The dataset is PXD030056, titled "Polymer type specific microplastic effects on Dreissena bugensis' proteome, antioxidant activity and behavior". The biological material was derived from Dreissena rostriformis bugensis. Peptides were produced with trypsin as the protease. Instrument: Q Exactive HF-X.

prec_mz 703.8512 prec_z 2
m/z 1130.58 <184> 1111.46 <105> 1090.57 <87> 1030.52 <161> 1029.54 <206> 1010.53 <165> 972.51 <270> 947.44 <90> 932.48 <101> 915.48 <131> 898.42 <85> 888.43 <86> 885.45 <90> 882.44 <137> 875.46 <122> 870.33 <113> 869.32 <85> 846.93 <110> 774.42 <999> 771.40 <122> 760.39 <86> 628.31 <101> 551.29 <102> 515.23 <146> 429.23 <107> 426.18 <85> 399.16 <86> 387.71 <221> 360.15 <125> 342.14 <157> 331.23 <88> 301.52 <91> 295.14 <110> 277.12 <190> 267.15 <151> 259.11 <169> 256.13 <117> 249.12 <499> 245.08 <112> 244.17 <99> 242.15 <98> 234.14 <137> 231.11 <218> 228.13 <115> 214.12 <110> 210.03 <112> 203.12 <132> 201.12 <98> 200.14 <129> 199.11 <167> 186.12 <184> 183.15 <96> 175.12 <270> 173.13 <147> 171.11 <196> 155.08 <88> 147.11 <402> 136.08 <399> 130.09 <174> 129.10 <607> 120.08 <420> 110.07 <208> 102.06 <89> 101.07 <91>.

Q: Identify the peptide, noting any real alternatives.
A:
  EFTGPTPC[Carbamidomethyl]SVAIK, confident

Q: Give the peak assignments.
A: 102.06 -> a1, 120.08 -> imm(F), 129.10 -> y1-H2O, 130.09 -> y1-NH3, 147.11 -> y1, 249.12 -> a2, 256.13 -> TGP internal, 259.11 -> b2-H2O, 277.12 -> b2, 331.23 -> y3, 360.15 -> b3-H2O, 387.71 -> y7 2+, 429.23 -> y8-H2O 2+, 515.23 -> PC[Carbamidomethyl]SVA internal, 628.31 -> PC[Carbamidomethyl]SVAI internal, 774.42 -> y7, 875.46 -> y8, 972.51 -> y9, 1029.54 -> y10, 1130.58 -> y11

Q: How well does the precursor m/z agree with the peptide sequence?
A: -2.3 ppm, based on a calculated m/z of 703.8529.

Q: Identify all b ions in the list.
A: b2.

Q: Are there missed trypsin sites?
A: Zero missed sites.